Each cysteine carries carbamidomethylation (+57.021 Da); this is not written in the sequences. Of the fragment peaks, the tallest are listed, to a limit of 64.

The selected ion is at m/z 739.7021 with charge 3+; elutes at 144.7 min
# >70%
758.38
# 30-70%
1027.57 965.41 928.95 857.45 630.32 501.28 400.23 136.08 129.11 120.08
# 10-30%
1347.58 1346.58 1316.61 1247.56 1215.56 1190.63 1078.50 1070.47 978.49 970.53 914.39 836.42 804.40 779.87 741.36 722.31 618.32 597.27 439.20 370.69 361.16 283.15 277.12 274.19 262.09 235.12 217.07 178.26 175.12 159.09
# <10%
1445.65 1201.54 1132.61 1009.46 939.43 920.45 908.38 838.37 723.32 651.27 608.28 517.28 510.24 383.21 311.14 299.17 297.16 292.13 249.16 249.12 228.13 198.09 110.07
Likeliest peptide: FYQASTSELYGLVQETPQR, probability 0.99
Mods: none
Calculated mass: 2216.0750 Da
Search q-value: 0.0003
Protein match: GDP-mannose 4,6-dehydratase (noeL1, Q2KC60)
Location: 127-145
Organism: Rhizobium etli
Peak labels: y6 (758.38) | y7 (857.45) | imm(Y) (136.08) | y5 (630.32) | y4 (501.28) | y3 (400.23) | imm(F) (120.08) | y1 (175.12) | a2 (283.15) | y10 (1190.63) | y6-NH3 (741.36) | b11 (1247.56) | y6-H2O²⁺ (370.69) | y8 (970.53) | b3 (439.20) | b5 (597.27) | b8 (914.39) | VQ internal (228.13) | b4 (510.24) | b2 (311.14) | y3-NH3 (383.21) | YQ internal (292.13)
Looks chimeric with: M(+15.99)NVGQILETHLGWACAGMGR, 3+, precursor 739.69. Ions: b2 (262.09) | b3 (361.16) | y6 (651.27) | y7 (722.31) | y9 (965.41) | y10 (1078.50) | y11 (1215.56) | y12 (1316.61) | y13 (1445.65)

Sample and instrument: Organism: Rhizobium etli CFN 42. Cells lysed in urea/CHAPS, reduced, alkylated with IAA, ethanol-precipitated, lysines chemically acetylated, trypsin-digested, SDC removed; nano-LC-MS/MS on Orbitrap, MaxQuant label-free identification. Sample details: strain: CFN42; material: bacteroids from root nodules; setting: symbiosis with Phaseolus vulgaris; time: 18 days post-inoculation. Protease used: trypsin. Mass spectrometer LTQ, fragmentation HCD.